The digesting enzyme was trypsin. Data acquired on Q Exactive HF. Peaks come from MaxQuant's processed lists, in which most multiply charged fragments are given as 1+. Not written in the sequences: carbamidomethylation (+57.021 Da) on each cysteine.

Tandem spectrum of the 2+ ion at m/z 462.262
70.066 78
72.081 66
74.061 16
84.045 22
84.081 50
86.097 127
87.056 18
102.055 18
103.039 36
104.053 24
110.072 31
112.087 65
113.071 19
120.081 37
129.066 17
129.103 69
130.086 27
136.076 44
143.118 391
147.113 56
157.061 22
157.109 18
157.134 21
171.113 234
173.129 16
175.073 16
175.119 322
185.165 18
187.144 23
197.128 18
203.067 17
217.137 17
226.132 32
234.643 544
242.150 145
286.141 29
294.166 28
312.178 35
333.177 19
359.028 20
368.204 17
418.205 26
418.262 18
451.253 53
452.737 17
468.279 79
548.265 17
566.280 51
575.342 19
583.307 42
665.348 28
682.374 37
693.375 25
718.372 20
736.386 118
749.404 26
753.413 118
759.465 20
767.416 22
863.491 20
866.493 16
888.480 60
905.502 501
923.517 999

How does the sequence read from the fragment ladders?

For precursor m/z 462.262 and charge 2+: neutral mass 922.509 Da.

The y series is read from the C-terminus and starts from water plus a proton (19.018):
y1 175.119: +156.101 = R
y3 468.279: +293.160 = tentatively H + R, order unknown
y4 583.307: +115.028 = D
y5 682.374: +99.067 = V
y6 753.413: +71.039 = A
y7 866.493: +113.080 = L/I
Going from the last y ion to the whole peptide (MH+): 57.02 = G

b series read N-terminus first; origin at a proton (1.007):
b2 171.113: +170.106 = tentatively A + V, or G + L/I, order unknown
b3 242.150: +71.037 = A
b? 749.404: +507.254 = an unassigned stretch
Step from the final b ion to the whole peptide (MH+ - H2O): 156.10 = R

From these steps alone: GLAVD(293.160 Da)R. Any L could be I.

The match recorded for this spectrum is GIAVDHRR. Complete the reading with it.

HR weighs 293.160, for the gap of 293.160.
Whole peptide: calculated 922.510 Da, measured 922.509.

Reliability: 99%
Ion assignments:
* 923.517 = prec
* 143.118 = a2
* 175.119 = y1
* 171.113 = b2
* 242.150 = b3
* 86.097 = immonium L/I
* 736.386 = y6-NH3
* 753.413 = y6
* 468.279 = y3
* 72.081 = immonium V
* 112.087 = immonium R-NH3
* 451.253 = y3-NH3
* 566.280 = y4-NH3
* 583.307 = y4
* 682.374 = y5
* 110.072 = immonium H
* 286.141 = internal AVD
* 665.348 = y5-NH3
* 749.404 = b7
* 333.177 = y5-NH3++
* 157.109 = y1-H2O
* 368.204 = y6-H2O++
* 866.493 = y7